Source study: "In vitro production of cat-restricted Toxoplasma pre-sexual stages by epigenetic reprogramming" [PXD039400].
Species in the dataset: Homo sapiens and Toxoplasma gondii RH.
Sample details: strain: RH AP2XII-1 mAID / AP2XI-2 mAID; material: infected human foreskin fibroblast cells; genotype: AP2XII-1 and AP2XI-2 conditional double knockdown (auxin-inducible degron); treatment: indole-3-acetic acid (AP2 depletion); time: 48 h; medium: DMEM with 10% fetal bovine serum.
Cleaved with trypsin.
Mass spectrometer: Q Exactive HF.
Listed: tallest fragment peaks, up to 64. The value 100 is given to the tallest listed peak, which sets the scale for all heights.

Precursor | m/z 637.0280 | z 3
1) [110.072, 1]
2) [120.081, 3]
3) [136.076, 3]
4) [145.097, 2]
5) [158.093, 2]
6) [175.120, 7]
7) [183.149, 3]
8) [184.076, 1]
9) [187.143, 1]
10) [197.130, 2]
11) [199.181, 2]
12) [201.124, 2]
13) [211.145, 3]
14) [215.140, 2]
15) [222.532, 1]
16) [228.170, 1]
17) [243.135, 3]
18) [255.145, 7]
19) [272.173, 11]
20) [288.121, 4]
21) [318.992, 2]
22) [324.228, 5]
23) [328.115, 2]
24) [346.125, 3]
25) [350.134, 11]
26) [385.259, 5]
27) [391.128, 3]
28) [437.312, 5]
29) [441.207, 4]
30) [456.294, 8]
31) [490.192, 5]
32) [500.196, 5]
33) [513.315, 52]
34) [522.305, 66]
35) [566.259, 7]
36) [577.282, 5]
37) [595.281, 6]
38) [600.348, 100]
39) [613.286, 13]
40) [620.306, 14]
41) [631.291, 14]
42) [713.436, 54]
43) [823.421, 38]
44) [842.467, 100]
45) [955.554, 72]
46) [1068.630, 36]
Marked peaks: 175.120: y1, 272.173: y2, 385.259: y3, 456.294: y4, 513.315: y5, 600.348: y6, 713.436: y7, 842.467: y8, 955.554: y9, 1068.630: y10, 288.121: b3, 631.291: b6, 158.093: y1-NH3, 255.145: y2-NH3, 500.196: b5-H2O, 613.286: b6-H2O, 823.421: b8-H2O, 145.097: a2, 183.149: internal-LP-CO, 187.143: internal-TL-CO, 197.130: internal-TL-H2O, 201.124: internal-LS, 211.145: internal-LP, 215.140: internal-TL, 243.135: internal-LE, 324.228: internal-LPL, 328.115: internal-DET-H2O, 346.125: internal-DET, 437.312: internal-LPLL
Peptide call: TADETLPLLLELSGAIPR
Probability: 0.99
PTMs: none
Elemental formula: C85H145N21O28
Explained intensity: 81%
Backbone bonds with an ion: 12 of 17
Protein match: Noc2p family protein (BN1205_074070, B9QB60)
Protein positions: 466-483
Species: Toxoplasma gondii
Measured neutral mass: 1908.062 Da